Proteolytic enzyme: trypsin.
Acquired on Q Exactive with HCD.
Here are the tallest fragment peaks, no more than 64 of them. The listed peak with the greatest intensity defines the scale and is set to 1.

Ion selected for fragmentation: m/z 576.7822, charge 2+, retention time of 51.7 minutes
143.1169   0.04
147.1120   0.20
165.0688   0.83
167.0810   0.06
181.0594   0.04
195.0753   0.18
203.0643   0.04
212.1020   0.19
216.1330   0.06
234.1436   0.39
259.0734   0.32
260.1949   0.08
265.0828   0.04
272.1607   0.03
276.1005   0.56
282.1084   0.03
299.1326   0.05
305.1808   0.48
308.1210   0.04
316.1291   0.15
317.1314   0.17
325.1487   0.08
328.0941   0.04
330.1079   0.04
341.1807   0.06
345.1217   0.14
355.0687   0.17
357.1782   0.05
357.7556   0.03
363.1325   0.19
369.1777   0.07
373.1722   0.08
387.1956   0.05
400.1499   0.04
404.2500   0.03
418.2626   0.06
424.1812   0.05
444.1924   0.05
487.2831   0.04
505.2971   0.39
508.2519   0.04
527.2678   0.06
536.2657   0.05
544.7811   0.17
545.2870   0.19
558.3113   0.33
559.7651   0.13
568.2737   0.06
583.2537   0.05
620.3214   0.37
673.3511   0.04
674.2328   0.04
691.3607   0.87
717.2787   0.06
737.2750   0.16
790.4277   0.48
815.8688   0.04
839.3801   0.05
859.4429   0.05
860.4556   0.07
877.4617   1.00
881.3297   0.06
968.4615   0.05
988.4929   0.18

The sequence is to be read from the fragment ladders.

The precursor appears at m/z 576.7822 with charge 2+; its neutral mass is 1151.550 Da.

y ladder from the C-terminus, baseline water + proton = 19.018:
y1 147.1120: +128.0942 = K
y2 234.1436: +87.0316 = S
y3 305.1808: +71.0372 = A
y4 418.2626: +113.0818 = L/I
y5 505.2971: +87.0345 = S
y6 620.3214: +115.0243 = D
y7 691.3607: +71.0393 = A
y8 790.4277: +99.0670 = V
y9 877.4617: +87.0340 = S
The whole peptide (MH+) lies 275.10 above the last y ion, matching a gap, perhaps M(+15.99) + Q

b series, read from the N-terminus, beginning at a proton (1.007):
b2 276.1005: +275.0932 = a gap, perhaps M(+15.99) + Q
b3 363.1325: +87.0320 = S

Putting the steps together: (275.0932 Da)SVADSLASK. This is not a full sequence. L is written for L/I.

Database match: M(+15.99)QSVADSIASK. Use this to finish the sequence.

The gap of 275.0932 is M(+15.99)Q, calculated 275.094.
The peptide's calculated mass is 1151.549 Da.

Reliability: high
Peaks accounted for:
- y1, 147.1120
- y2, 234.1436
- y3, 305.1808
- y4, 418.2626
- y5, 505.2971
- y6, 620.3214
- y7, 691.3607
- y8, 790.4277
- y9, 877.4617
- b2, 276.1005
- b3, 363.1325
- y2-18, 216.1330
- y5-18, 487.2831
- y7-18, 673.3511
- y9-18, 859.4429
- y10-17, 988.4929
- b2-64, 212.1020
- b2-17, 259.0734
- b3-64, 299.1326
- b3-18, 345.1217
- b4-18, 444.1924
- b7-18, 717.2787
- p-64^2+, 544.7811
- int DS, 203.0643
- int SIA, 272.1607
- int SVAD, 373.1722
- p-64^2+ isotope, 545.2870